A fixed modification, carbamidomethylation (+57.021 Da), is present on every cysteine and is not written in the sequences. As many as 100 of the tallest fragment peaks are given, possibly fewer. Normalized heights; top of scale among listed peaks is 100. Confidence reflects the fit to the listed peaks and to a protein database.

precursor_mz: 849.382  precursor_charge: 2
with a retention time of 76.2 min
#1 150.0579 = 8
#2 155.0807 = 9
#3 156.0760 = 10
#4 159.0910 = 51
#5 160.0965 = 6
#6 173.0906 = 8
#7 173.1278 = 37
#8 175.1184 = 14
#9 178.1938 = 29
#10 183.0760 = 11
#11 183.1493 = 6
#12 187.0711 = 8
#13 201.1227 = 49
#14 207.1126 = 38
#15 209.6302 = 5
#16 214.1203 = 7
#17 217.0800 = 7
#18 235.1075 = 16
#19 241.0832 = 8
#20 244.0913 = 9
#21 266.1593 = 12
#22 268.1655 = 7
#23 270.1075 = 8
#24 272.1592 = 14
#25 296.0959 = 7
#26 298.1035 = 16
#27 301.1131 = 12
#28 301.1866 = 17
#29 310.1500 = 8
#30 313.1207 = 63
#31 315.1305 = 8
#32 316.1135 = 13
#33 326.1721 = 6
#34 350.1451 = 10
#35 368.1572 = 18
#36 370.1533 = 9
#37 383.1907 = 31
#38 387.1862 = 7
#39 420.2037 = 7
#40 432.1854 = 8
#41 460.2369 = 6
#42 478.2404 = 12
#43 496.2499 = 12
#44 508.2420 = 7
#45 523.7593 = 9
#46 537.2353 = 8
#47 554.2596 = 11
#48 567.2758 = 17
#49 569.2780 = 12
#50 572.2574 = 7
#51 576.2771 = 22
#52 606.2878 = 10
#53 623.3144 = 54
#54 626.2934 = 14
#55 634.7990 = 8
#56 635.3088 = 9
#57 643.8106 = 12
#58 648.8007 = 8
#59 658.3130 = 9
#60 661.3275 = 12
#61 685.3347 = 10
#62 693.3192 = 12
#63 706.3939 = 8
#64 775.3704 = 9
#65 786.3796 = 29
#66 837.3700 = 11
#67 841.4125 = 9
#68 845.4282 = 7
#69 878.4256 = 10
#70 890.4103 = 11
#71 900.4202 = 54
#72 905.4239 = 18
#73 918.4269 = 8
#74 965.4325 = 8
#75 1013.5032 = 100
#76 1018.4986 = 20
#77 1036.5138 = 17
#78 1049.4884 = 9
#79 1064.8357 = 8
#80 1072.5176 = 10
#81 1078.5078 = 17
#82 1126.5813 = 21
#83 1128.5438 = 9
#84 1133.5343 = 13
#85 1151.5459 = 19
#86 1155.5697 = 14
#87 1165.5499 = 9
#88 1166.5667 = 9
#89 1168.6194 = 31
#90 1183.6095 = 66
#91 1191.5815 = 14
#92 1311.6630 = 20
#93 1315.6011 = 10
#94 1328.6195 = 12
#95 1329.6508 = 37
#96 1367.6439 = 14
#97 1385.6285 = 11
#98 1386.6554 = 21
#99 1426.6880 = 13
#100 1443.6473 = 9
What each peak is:
y1: 150.0579
y2: 313.1207
b3: 368.1572
b4: 496.2499
b6: 706.3939
b8: 878.4256
b10: 1151.5459
b10^2: 576.2771
b12: 1385.6285
b12^2: 693.3192
b3-H2O: 350.1451
b4-H2O: 478.2404
b9-H2O^2: 523.7593
b10-H2O: 1133.5343
b10-H2O^2: 567.2758
b11-H2O^2: 648.8007
b12-H2O: 1367.6439
W immonium: 159.0910
W immonium 13C: 160.0965
Sequence: ETHKPLGDWSYAYM (confident, 99%)
Calculated mass: 1696.7555 Da | Intensity explained: 20% | Backbone bonds with an ion: 7 of 13 | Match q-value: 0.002 | From protein: Delta-1-pyrroline-5-carboxylate dehydrogenase, mitochondrial (ALDH4A1, P30038) | Neutral mass: 1696.749 Da

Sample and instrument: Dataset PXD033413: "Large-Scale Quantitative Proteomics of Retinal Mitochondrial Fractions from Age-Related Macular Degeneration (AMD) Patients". Species sampled: Homo sapiens. Conditions of this sample: material: retinal pigment epithelium, organelle-enriched fraction; clinical group: early AMD (Minnesota Grading System stage 2). Proteolysis: trypsin. The mass spectrometer used for acquisition was Orbitrap Fusion Lumos.